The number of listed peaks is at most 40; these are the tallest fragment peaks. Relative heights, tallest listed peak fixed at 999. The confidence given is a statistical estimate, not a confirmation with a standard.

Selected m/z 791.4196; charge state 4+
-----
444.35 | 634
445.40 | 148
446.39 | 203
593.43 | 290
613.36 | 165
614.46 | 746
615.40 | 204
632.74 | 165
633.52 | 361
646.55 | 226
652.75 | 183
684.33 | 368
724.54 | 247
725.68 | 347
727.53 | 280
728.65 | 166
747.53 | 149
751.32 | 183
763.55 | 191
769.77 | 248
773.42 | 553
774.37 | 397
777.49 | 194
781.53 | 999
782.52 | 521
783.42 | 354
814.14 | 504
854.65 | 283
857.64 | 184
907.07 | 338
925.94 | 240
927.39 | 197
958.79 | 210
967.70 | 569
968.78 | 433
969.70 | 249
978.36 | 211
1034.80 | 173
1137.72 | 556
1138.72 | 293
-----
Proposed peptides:
- (+229.16)-QLK(+229.16)PEEYTTGTFTLSNLGMFGVDR, very likely
Modified residues: a TMT 6/10/11-plex tag on the N-terminus and a TMT 6/10/11-plex tag on K3
Chemical formula: C136[13C]8H226N32[15N]2O43S
Calculated mass: 3161.6473 Da
Intensity explained: 25%
Bonds covered: 7 of 23
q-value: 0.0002
Neutral mass: 3161.649 Da
What each peak is:
* 781.53 = y7
* 782.52 = y7 iso1
* 593.43 = y5
* 724.54 = y6
* 925.94 = b4
* 646.55 = y12-H2O++
* 978.36 = b13++
* 446.39 = y4
* 763.55 = y7-H2O
* 1034.80 = b14++

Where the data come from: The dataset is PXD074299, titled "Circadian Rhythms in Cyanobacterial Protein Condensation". The sample derives from Synechococcus elongatus PCC 7942 = FACHB-805. The sample: strain: PCC 7942; time: dawn; extract: soluble supernatant fraction. The peptides come from proteins digested with trypsin. Acquired on Orbitrap Fusion Lumos with CID. Fragments were measured at unit resolution, so match them within 0.5 m/z.